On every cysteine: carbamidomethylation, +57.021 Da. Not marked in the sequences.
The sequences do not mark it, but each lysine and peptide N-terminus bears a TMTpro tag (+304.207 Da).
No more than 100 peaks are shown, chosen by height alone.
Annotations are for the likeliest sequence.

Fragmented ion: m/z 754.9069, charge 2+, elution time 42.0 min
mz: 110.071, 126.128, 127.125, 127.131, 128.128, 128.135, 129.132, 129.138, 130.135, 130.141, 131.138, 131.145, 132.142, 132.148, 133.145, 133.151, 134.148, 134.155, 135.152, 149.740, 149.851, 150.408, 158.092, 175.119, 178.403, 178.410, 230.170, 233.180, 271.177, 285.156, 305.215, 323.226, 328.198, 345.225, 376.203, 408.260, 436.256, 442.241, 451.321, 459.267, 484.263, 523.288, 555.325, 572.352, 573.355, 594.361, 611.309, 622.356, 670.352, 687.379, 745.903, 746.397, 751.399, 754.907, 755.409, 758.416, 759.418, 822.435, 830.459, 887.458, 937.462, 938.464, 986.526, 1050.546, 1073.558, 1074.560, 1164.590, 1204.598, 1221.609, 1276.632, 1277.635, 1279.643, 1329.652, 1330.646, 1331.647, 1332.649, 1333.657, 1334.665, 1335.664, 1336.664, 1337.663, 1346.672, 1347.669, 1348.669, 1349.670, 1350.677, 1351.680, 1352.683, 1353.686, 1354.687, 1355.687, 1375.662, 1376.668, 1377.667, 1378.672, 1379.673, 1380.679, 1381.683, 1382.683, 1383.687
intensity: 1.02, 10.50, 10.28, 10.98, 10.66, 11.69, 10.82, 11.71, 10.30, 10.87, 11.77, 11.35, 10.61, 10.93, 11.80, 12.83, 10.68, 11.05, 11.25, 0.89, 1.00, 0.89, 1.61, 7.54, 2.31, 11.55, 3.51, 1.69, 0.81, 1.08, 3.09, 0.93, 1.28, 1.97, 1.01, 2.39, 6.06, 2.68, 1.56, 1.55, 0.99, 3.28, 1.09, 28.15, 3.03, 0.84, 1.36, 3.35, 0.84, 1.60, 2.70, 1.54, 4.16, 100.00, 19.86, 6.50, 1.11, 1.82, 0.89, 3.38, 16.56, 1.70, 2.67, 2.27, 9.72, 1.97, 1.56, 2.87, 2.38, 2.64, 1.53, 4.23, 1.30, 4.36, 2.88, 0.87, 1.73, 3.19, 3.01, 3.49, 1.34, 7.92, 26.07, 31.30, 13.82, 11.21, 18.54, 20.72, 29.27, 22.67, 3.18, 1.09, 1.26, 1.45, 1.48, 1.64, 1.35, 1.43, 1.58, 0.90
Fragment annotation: 126.128 (reporter), 127.125 (reporter), 127.131 (reporter), 128.128 (reporter), 128.135 (reporter), 129.132 (reporter), 129.138 (reporter), 130.135 (reporter), 130.141 (reporter), 131.138 (reporter), 131.145 (reporter), 132.142 (reporter), 132.148 (reporter), 133.145 (reporter), 133.151 (reporter), 134.148 (reporter), 134.155 (reporter), 135.152 (reporter), 158.092 (y1-NH3), 175.119 (y1), 271.177 (y2-NH3), 285.156 (internal ING), 305.215 (cleaved tag), 328.198 (y3-NH3), 345.225 (y3), 408.260 (a1), 436.256 (b1), 442.241 (y4-NH3), 459.267 (y4), 523.288 (b2), 555.325 (y5-NH3), 572.352 (y5), 573.355 (y5 M+1), 594.361 (a3), 622.356 (b3), 670.352 (y6-NH3), 687.379 (y6), 745.903 (prec-H2O^2), 751.399 (b4), 754.907 (prec^2), 755.409 (prec^2 M+1), 758.416 (y7), 759.418 (y7 M+1), 822.435 (b5), 887.458 (y8), 937.462 (b6), 938.464 (b6 M+1), 986.526 (y9), 1050.546 (b7), 1073.558 (y10), 1074.560 (y10 M+1), 1164.590 (b8), 1221.609 (b9)
First choice: MSVEADINGLR
Assignment confidence: high, 99%
Other contenders: -
Modifications: only the fixed ones
Cleavages seen: 10 of 10
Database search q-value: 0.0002
Precursor neutral mass: 1507.799 Da
Order taken from the database: none

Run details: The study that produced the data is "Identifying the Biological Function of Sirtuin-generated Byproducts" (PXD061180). The biological material was derived from Homo sapiens. Conditions of this sample: strain: HCT116; material: cell lysate; extract: soluble fraction after 48-58 °C heat gradient; multiplexed treatments: water control, O-acetyl-ADP-ribose, ADP-ribose, nicotinamide, NAD, AMP (1 mM each). Protein digestion was performed with trypsin. Note that the data were acquired on Orbitrap Fusion Lumos with HCD fragmentation.